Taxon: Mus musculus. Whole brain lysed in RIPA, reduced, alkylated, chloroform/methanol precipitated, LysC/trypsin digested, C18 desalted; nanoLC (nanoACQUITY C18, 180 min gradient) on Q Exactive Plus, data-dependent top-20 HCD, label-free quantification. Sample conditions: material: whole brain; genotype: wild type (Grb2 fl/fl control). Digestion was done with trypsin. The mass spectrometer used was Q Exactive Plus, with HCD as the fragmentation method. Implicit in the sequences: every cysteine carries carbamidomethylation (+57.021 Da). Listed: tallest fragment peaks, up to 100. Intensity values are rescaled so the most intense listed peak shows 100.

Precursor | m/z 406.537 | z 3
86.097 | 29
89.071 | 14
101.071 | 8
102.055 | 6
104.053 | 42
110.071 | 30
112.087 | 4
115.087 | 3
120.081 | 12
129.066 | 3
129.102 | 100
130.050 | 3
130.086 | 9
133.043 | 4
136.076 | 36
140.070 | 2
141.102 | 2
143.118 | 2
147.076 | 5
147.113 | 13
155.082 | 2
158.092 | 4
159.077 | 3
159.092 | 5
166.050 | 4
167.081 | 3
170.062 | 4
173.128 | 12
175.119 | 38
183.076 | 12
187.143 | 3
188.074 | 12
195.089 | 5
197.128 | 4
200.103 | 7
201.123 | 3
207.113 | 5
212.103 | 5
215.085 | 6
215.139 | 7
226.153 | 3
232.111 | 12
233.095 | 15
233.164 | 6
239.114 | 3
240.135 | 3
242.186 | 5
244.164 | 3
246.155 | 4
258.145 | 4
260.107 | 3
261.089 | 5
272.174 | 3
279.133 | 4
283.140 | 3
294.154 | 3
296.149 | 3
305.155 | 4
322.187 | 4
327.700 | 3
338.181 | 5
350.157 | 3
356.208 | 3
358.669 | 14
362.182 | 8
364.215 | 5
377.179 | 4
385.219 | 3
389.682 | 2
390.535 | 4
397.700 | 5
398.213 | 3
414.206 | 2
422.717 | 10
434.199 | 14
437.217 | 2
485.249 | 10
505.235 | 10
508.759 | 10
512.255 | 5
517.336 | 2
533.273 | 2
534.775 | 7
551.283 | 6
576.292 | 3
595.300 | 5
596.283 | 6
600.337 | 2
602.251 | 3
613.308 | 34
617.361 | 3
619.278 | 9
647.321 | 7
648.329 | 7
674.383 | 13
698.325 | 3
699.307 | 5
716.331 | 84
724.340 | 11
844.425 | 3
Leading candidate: MELKPNAGSDR [firm]
Monoisotopic mass: 1216.5870 Da
Bonds covered: 8 of 10
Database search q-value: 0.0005
From protein: Ran-specific GTPase-activating protein (Ranbp1, P34022)
Location: 108-118
Organism: Mus musculus
Measured neutral mass: 1216.589 Da
Cleavage: one end was not made by the enzyme
Peaks accounted for: 86.097 immonium L/I, 102.055 immonium E, 104.053 immonium M, 112.087 immonium R-NH3, 158.092 y1-NH3, 175.119 y1, 233.095 a2, 261.089 b2, 283.140 internal PNA, 350.157 y7-NH3(2+), 358.669 y7(2+), 377.179 y3, 414.206 y8-NH3(2+), 422.717 y8(2+), 434.199 y4, 505.235 y5, 534.775 y10-H2O(2+), 602.251 y6-NH3, 619.278 y6, 698.325 y7-H2O, 699.307 y7-NH3, 716.331 y7, 844.425 y8